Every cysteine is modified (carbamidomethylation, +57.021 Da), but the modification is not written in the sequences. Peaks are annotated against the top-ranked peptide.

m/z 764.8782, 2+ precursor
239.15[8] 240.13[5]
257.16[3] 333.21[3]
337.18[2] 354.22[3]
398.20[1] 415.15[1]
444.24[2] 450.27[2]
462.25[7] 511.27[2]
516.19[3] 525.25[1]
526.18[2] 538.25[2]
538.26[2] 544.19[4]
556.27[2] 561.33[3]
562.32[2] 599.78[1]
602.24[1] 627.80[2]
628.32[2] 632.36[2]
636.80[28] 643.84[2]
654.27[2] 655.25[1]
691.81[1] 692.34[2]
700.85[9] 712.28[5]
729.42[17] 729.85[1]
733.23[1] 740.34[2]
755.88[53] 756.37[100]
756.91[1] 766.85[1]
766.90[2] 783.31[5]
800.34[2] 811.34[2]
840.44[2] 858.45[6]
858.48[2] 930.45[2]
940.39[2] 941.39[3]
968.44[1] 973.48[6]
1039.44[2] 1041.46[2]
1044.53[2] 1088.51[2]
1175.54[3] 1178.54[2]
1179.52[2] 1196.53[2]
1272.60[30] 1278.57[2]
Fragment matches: {"756.37": "precursor-NH3²⁺", "755.88": "precursor-H2O²⁺", "1272.60": "y12", "636.80": "y12²⁺", "729.42": "y7", "700.85": "y13²⁺", "239.15": "b2-H2O", "462.25": "y4", "858.45": "y8", "973.48": "y9", "240.13": "b2-NH3", "783.31": "b7-NH3", "544.19": "int. PSDDE", "561.33": "y5", "1175.54": "y11", "333.21": "y3", "257.16": "b2", "354.22": "b3", "556.27": "b5", "1088.51": "y10", "654.27": "b6-NH3", "337.18": "b3-NH3", "840.44": "y8-H2O", "632.36": "y6", "1278.57": "b12-NH3", "538.26": "b5-H2O", "800.34": "b7", "444.24": "y4-H2O", "627.80": "y12-H2O²⁺", "1179.52": "b11-NH3", "1178.54": "b11-H2O", "1196.53": "b11", "692.34": "y13-NH3²⁺", "968.44": "b9", "415.15": "int. PSDD", "525.25": "b10-H2O²⁺", "691.81": "b13²⁺"}
Sequence: QKPSDDEPAVEVSK (0.99)
Share of listed intensity explained: 86%
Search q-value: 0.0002
Observed mass: 1527.742 Da
Cleavage: one end was not made by the enzyme
Residues the ladder does not order: V12-S13

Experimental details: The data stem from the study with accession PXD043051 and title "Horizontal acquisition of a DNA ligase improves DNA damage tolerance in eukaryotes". Species of origin: Adineta vaga. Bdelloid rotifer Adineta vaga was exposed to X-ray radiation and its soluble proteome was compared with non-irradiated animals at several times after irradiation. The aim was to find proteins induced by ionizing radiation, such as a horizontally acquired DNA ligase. Recorded for this sample: material: whole animal soluble protein extract. The digestion used trypsin. The measurements were made on timsTOF Pro.